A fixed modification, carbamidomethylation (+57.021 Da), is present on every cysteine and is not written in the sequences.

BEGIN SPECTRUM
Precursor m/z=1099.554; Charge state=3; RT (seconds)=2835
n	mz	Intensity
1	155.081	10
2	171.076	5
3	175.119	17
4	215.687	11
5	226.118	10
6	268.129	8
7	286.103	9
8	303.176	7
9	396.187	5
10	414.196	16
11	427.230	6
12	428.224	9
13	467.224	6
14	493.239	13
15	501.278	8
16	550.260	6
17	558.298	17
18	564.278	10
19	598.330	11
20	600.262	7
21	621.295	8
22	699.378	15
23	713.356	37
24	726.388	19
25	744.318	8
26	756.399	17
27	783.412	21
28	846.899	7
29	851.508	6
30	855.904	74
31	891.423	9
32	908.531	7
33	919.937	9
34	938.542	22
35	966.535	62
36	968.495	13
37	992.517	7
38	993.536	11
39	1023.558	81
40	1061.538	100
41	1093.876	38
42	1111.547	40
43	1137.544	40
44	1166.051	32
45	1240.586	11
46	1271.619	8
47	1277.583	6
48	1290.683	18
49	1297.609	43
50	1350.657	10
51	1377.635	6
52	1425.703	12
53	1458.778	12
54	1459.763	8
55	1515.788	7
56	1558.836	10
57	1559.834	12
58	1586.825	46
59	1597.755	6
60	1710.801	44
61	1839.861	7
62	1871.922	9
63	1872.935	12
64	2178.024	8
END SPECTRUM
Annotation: y1 (175.12) | y3 (303.18) | y5 (501.28) | y6 (558.30) | y8 (726.39) | y9 (783.41) | y13 (1111.55) | y14 (1240.59) | y15 (1297.61) | y16 (1425.70) | y16²⁺ (713.36) | y18 (1597.76) | y19 (1710.80) | y19²⁺ (855.90) | y20²⁺ (891.42) | y21²⁺ (919.94) | y26²⁺ (1137.54) | y27²⁺ (1166.05) | b4 (428.22) | b6 (598.33) | b7 (699.38) | b8 (756.40) | b9²⁺ (427.23) | b10 (966.54) | b11 (1023.56) | b14 (1290.68) | b16 (1458.78) | b17 (1515.79) | b18 (1586.83) | b21 (1871.92) | y19-H2O²⁺ (846.90) | a10 (938.54) | a18 (1558.84) | p-NH3³⁺ (1093.88) | GP internal (155.08) | P[Oxidation]G internal (171.08) | GPA internal (226.12) | GPP[Oxidation] internal (268.13) | P[Oxidation]GD internal (286.10) | P[Oxidation]GPAG internal (396.19) | P[Oxidation]GDK internal (414.20) | P[Oxidation]GPAGA internal (467.22) | PP[Oxidation]GPAG internal (493.24) | P[Oxidation]GDKGE internal (600.26) | a18 isotope (1559.83) | b21 isotope (1872.94)
First choice: DGVRGLTGPIGPP[Oxidation]GPAGAP[Oxidation]GDKGESGPSGPAGPTGAR, probability 70%; else another sequence or form, probability 30%
Measured neutral mass: 3295.640 Da

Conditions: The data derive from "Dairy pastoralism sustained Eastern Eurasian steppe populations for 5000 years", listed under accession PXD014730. Species of origin: Homo sapiens. Sample details: material: dental calculus; extract: demineralized, SP3 protein extraction. Digestion was done with trypsin. What were the spectra measured on? Q Exactive.